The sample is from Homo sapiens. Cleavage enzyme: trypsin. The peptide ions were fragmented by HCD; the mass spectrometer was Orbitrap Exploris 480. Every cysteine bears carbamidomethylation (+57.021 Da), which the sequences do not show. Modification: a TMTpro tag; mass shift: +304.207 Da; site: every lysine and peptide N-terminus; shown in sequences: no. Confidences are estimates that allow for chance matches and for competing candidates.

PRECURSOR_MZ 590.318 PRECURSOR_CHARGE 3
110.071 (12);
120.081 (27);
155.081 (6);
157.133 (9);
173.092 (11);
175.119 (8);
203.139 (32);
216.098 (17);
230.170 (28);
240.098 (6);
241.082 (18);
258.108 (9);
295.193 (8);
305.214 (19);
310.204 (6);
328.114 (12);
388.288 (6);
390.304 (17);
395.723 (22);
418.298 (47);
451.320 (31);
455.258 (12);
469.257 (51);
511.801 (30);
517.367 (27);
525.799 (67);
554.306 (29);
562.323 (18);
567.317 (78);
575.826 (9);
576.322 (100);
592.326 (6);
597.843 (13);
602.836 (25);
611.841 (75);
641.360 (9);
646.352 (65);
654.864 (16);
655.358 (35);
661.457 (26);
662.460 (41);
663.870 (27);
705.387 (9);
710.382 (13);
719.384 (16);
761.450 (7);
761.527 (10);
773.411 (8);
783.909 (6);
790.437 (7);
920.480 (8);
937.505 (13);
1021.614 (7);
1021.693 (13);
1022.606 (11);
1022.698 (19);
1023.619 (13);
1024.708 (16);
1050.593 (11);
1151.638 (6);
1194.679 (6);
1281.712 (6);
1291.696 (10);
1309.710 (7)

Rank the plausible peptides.
RAEEFLTASQEAL (firm)

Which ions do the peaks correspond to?
120.081: immonium F
155.081: internal TA-18
173.092: internal TA
203.139: y(2)
216.098: internal SQ
240.098: internal QE-18
258.108: internal QE
305.214: whole tag
395.723: b(4)^2
469.257: b(5)^2
525.799: b(6)^2
567.317: b(7)-18^2
576.322: b(7)^2
602.836: b(8)-18^2
611.841: b(8)^2
646.352: b(9)-18^2
655.358: b(9)^2
710.382: b(10)-18^2
719.384: b(10)^2
773.411: b(4)-17
783.909: b(11)^2
790.437: b(4)
920.480: b(5)-17
937.505: b(5)
1050.593: b(6)
1151.638: b(7)
1281.712: a(9)
1291.696: b(9)-18
1309.710: b(9)

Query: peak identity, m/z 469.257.
Identity of m/z 469.257: b(5)^2 - the first 5 residues (RAEEF), charge 2+.

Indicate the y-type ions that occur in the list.
y2.

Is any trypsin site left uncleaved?
1 found, after R1.

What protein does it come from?
Serine/threonine-protein phosphatase 2A 56 kDa regulatory subunit delta isoform (PPP2R5D, Q14738), residues 590 to 602.